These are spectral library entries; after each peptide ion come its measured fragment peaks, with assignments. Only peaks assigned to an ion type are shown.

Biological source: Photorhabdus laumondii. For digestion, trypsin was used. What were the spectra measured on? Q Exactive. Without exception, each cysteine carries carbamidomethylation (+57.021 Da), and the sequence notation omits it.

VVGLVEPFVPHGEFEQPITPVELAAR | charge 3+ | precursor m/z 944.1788
199.144/423 <b2>
211.144/69 <int. PI>
229.118/136 <int. VE>
235.119/109 <int. PH>
245.129/143 <int. PF>
256.166/837 <b3>
270.181/389 <int. VGL>
341.255/555 <a4>
344.198/134 <int. PFV>
369.250/705 <b4>
399.224/163 <int. GLVE>
430.280/83 <y4>
440.323/127 <a5>
468.318/151 <b5>
473.241/79 <int. VEPF>
533.818/82 <y10(2+)>
569.366/75 <a6>
597.363/104 <b6>
697.295/75 <int. PHGEFE>
755.442/609 <y7>
856.490/397 <y8>
897.467/71 <y16(2+)>
936.986/135 <y17-18(2+)>
937.484/174 <y17-17(2+)>
945.990/999 <y17(2+)>
969.580/76 <y9>
995.526/129 <y18(2+)>
1066.629/931 <y10>
1109.075/74 <y20-17(2+)>
1117.586/853 <y20(2+)>
1173.104/355 <y21-18(2+)>
1182.111/203 <y21(2+)>
1182.608/333 <y21(2+) M+1>
1316.705/197 <y24(2+)>
1317.199/421 <y24(2+) M+1>
1323.728/102 <y12>
1470.798/123 <y13>
1656.864/197 <y15>
1890.976/537 <y17>
Probability correct: 0.99

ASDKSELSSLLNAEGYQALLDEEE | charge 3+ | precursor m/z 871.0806
185.129/115 <int. AL>
186.088/82 <int. NA>
201.124/137 <int. LS>
217.082/143 <int. SE>
228.135/116 <int. LN>
229.118/160 <int. LD>
245.077/366 <int. DE>
259.093/999 <y2-18>
277.103/284 <y2>
313.187/88 <int. QAL>
315.131/79 <int. NAE>
349.151/94 <int. GYQ>
358.162/109 <int. LDE>
374.119/294 <int. DEE>
388.136/123 <y3-18>
420.188/88 <int. GYQA>
444.209/81 <b9-18(2+)>
487.203/150 <int. LDEE>
500.750/93 <b10-18(2+)>
503.161/95 <y4-18>
521.173/130 <y4>
618.270/128 <b6>
634.251/98 <y5>
658.839/197 <b13(2+)>
731.358/309 <b7>
747.342/121 <y6>
800.376/97 <b8-18>
818.387/223 <b8>
847.393/104 <y23(3+)>
887.411/246 <b9-18>
897.439/78 <b17(2+)>
905.423/265 <b9>
923.946/81 <b18-18(2+)>
924.443/102 <b18-17(2+)>
932.953/174 <b18(2+)>
1000.493/173 <b10-18>
1018.507/390 <b10>
1131.596/229 <b11>
1245.633/106 <b12>
1316.667/87 <b13>
Probability correct: 0.99

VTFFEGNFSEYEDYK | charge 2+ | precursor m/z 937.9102
129.103/161 <y1-18>
130.086/104 <y1-17>
136.076/139 <imm Y>
147.113/244 <y1>
173.129/313 <a2>
183.113/375 <b2-18>
201.124/415 <b2>
221.129/219 <int. TF-28>
249.124/393 <int. TF>
267.150/633 <int. FF-28>
277.118/331 <int. FE>
295.144/336 <int. FF>
310.176/439 <y2>
330.182/969 <b3-18>
334.140/85 <int. FEG>
348.192/192 <b3>
396.192/138 <int. TFF>
424.184/139 <int. FFE>
425.203/300 <y3>
448.182/85 <int. FEGN>
467.266/155 <a4>
495.257/129 <b4>
525.233/115 <int. TFFE>
554.246/261 <y4>
717.309/429 <y5>
846.352/208 <y6>
933.384/595 <y7>
1080.451/371 <y8>
1194.495/208 <y9>
1234.499/93 <y10-17>
1251.518/999 <y10>
1362.545/140 <y11-18>
1363.545/160 <y11-17>
1380.562/649 <y11>
1527.630/394 <y12>
1674.703/153 <y13>
Probability correct: 0.99

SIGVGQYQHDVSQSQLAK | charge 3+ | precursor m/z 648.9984
136.076/23 <imm Y>
147.113/85 <y1>
157.098/35 <int. GV>
173.129/999 <a2>
185.129/28 <int. LA>
186.088/42 <int. GQ>
201.124/241 <b2>
216.099/23 <int. SQ>
218.150/80 <y2>
258.145/150 <b3>
331.234/49 <y3>
534.244/137 <b10-18(2+)>
546.326/46 <y5>
556.791/37 <y10(2+)>
702.350/66 <y12(2+)>
761.416/91 <y7>
766.380/25 <y13(2+)>
786.380/44 <y14-17(2+)>
794.890/252 <y14(2+)>
860.488/34 <y8>
864.426/55 <b16(2+)>
872.936/499 <y16(2+)>
975.513/71 <y9>
1112.569/116 <y10>
1240.624/28 <y11>
1403.701/28 <y12>
Probability correct: 0.99

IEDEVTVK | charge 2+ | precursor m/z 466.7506
72.082/79 <imm V>
74.061/20 <imm T>
84.045/13 <imm E-18>
84.082/33 <imm K-17>
86.097/999 <imm L/I>
88.040/10 <imm D>
102.056/40 <imm E>
129.103/60 <y1-18>
130.087/24 <y1-17>
147.113/67 <y1>
201.124/13 <int. VT>
215.139/239 <a2>
243.134/94 <b2>
245.077/32 <int. ED>
246.182/42 <y2>
344.145/25 <int. DEV>
347.229/81 <y3>
374.119/15 <int. EDE>
445.193/33 <int. DEVT>
446.298/33 <y4>
575.341/39 <y5>
690.367/226 <y6>
801.400/33 <y7-18>
819.410/223 <y7>
Probability correct: 0.99

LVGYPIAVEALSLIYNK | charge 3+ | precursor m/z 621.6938
129.102/375 <y1-18>
130.086/136 <y1-17>
136.076/385 <imm Y>
143.118/121 <int. AV-28>
147.113/231 <y1>
171.113/126 <int. AV>
173.129/146 <int. LS-28>
183.150/484 <int. PI-28>
185.165/890 <a2>
199.181/118 <int. LI-28>
201.124/313 <int. LS>
211.145/244 <int. PI>
213.160/542 <b2>
227.176/131 <int. LI>
229.119/195 <int. VE>
261.156/489 <y2>
270.182/261 <b3>
282.182/303 <int. PIA>
296.197/122 <int. LSL-18>
300.157/125 <int. AVE>
314.207/206 <int. LSL>
381.249/175 <int. PIAV>
405.251/238 <a4>
407.196/115 <y3-17>
424.219/892 <y3>
433.246/170 <b4>
510.296/148 <int. PIAVE>
530.297/131 <b5>
537.304/616 <y4>
581.337/163 <int. PIAVEA>
643.387/209 <b6>
650.388/371 <y5>
686.425/149 <a7>
714.420/467 <b7>
737.419/999 <y6>
813.485/162 <b8>
850.504/498 <y7>
921.540/452 <y8>
942.537/205 <b9>
1013.575/124 <b10>
1050.584/374 <y9>
1149.656/181 <y10>
1220.693/168 <y11>
Probability correct: 0.99